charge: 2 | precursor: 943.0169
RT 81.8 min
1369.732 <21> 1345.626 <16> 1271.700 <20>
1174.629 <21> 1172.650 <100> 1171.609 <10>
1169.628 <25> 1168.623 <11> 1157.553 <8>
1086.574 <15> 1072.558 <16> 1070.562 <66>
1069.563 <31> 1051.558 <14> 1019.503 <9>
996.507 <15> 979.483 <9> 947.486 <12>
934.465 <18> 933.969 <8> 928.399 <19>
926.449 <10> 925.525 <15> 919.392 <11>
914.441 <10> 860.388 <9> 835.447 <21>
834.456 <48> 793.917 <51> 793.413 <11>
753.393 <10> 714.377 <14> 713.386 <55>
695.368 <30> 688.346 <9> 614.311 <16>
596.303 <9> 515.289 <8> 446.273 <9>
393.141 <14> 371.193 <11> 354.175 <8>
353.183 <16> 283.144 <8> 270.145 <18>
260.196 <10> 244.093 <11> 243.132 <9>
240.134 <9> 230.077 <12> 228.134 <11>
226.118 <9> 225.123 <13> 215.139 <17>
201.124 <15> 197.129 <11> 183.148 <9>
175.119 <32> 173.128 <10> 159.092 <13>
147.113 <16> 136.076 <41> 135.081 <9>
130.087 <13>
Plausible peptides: {"ELQDKVPQLPGFSWIK": "99%"}
PTMs: none
Monoisotopic mass: 1884.0145 Da
Explained intensity: 39%
Backbone bonds with an ion: 8 of 15
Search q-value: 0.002
Order not fixed by the main ion series: E1-L2, D4-K5, P7-L9, P10-S13
Fragment annotation: 130.087 y1-NH3, 147.113 y1, 159.092 immonium W, 215.139 a2, 225.123 b2-H2O, 243.132 b2, 260.196 y2, 353.183 b3-H2O, 371.193 b3, 446.273 y3, 515.289 y4-H2O, 596.303 b5-H2O, 614.311 b5, 688.346 int(PGFSWI), 695.368 b6-H2O, 713.386 b6, 793.413 b7-NH3, 834.456 y7, 1051.558 b9, 1172.650 y10, 1271.700 y11

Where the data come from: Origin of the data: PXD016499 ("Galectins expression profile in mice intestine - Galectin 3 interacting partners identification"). Organism(s): Mus musculus. The sample: strain: C57BL/6; material: jejunum enterocytes. Cleaved with trypsin. Fragmentation type: HCD.